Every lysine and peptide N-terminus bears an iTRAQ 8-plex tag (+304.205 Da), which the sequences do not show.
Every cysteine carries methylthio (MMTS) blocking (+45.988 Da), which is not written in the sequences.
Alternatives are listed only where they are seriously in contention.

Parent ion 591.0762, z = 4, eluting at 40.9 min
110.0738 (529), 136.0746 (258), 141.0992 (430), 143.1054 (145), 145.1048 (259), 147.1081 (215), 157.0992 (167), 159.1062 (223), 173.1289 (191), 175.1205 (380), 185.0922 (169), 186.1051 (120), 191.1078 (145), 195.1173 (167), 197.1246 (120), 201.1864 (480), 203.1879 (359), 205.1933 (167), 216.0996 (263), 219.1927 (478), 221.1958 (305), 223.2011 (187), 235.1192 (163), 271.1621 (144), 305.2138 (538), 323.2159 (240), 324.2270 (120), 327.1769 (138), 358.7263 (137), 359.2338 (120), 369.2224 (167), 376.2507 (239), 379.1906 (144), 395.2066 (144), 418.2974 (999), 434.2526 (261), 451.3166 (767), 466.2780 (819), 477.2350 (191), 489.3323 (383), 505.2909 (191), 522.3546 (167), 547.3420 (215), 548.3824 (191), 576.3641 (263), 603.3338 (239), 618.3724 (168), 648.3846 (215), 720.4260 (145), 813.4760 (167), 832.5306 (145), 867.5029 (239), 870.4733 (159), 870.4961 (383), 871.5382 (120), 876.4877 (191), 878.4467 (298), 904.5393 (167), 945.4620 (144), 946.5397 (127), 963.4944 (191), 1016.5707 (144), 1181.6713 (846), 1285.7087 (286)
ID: LASQGDSISSQLGPIHPPPR
ID confidence: 99%
Modifications: only the fixed ones | Calculated monoisotopic mass: 2360.2755 Da | Error: +0.1 ppm | Matched intensity: 33% | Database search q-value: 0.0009 | Observed mass: 2360.276 Da | Residues the ladder does not order: Q4-D6, S9-L12, P14-I15
Matched peaks: y1 175.12, y3 369.22, y4 466.28, y5 603.33, y7 813.48, y8 870.50, y12 1285.71, b1 418.30, b2 489.33, b3 576.36, b6 876.49, b7 963.49, immonium H 110.07, intact tag 305.21

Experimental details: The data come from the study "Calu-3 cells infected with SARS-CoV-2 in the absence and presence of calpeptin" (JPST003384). The sample is from Homo sapiens. The sample was digested using trypsin. For these measurements the instrument was TripleTOF 5600.